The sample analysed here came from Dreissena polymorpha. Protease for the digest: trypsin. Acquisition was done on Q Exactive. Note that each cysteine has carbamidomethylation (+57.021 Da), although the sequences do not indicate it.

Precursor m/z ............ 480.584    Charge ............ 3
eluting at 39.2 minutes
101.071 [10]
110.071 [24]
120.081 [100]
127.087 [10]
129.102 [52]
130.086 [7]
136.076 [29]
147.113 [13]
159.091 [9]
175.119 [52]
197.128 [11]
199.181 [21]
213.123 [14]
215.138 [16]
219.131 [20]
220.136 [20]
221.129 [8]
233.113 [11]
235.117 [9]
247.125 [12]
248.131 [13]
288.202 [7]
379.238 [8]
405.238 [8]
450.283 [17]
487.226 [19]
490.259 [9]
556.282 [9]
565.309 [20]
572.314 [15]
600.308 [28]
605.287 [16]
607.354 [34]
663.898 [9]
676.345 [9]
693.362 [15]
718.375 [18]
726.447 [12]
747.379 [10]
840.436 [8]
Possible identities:
- NRDTLFQDFKR (confident, 99%)
Molecular formula: C63H98N20O19
Protein match: Myosin ID (DPMN_061933, A0A9D4HHM2)
Stretches of unproven order: N1-T4, F9-K10
Identified fragments:
imm. Q	101.071
imm. F	120.081
y1+	175.119
y3+	450.283
b4+	487.226
y4+	565.309
a5+	572.314
b5+	600.308
y5-NH3+	676.345
y5+	693.362
b6+	747.379
y6+	840.436